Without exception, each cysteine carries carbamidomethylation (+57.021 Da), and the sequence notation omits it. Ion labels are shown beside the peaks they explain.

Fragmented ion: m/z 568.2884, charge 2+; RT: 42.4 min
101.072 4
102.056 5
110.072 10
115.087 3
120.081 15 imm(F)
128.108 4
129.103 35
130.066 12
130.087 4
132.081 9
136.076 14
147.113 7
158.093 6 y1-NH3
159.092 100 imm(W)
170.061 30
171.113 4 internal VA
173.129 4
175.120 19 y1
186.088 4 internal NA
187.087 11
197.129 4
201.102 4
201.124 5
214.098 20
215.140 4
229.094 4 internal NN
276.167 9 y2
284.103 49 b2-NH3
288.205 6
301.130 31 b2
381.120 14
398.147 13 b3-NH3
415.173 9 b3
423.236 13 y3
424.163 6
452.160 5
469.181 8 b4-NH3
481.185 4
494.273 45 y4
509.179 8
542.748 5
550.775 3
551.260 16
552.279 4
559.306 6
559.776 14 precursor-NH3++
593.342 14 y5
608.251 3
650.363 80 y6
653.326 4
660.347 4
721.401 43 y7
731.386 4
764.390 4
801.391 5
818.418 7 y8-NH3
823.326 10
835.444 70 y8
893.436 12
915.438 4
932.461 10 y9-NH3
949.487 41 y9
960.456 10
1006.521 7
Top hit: WNNAGVAFTR
Certainty: 0.99
Molecular formula: C51H74N16O14
Mass error: +4.6 ppm
Intensity explained: 65%
Neutral mass: 1134.562 Da
Residues whose order the peaks leave open: none

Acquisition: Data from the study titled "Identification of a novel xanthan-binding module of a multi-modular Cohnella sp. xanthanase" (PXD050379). Species sampled: Cohnella sp. Recorded for this sample: strain: 56 VKM B-36720; genome: JAZDQE000000000; material: culture supernatant (secretome); extract: in-gel tryptic digest. Digestion was done with trypsin. Recorded with HCD fragmentation (instrument: Q Exactive HF).